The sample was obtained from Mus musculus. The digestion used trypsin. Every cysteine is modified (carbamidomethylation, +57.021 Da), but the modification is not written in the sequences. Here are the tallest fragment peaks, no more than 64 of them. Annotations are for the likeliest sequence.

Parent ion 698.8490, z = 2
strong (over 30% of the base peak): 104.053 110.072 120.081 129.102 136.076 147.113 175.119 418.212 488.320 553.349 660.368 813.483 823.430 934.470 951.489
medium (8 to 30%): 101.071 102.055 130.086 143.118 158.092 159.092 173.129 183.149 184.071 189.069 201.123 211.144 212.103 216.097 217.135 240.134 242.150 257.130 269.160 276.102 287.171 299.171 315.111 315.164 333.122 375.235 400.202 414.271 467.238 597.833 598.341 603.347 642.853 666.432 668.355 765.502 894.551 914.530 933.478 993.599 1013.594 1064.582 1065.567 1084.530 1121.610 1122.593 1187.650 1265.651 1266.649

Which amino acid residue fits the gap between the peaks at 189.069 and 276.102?
Spacing 87.033 -> serine (S), residue mass 87.032.

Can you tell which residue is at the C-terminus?
Arginine [R].

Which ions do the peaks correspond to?
175.119 (y(1)+ +R), 375.235 (y(3)+ +SL), 488.320 (y(4)+ +I), 603.347 (y(5)+ +D), 660.368 (y(6)+ +G), 823.430 (y(7)+ +Y), 951.489 (y(8)+ +Q), 1064.582 (y(9)+ +I), 1265.651 (y(12)+ +GSG), 189.069 (b(2)+ +MG), 276.102 (b(3)+ +S), 333.122 (b(4)+ +G), 158.092 (y(1)-NH3+), 933.478 (y(8)-H2O+), 934.470 (y(8)-NH3+), 467.238 (y(8)-H2O++), 315.111 (b(4)-H2O+), 173.129 (int. IS-CO), 201.123 (int. IS), 242.150 (int. IQ), 299.171 (int. GIQ), 315.164 (int. GSGI), 101.071 (immonium Q), 104.053 (immonium M), 136.076 (immonium Y), 1266.649 (y(12)+ M+1)

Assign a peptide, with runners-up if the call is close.
  MGSGIQYGDISLR: 0.99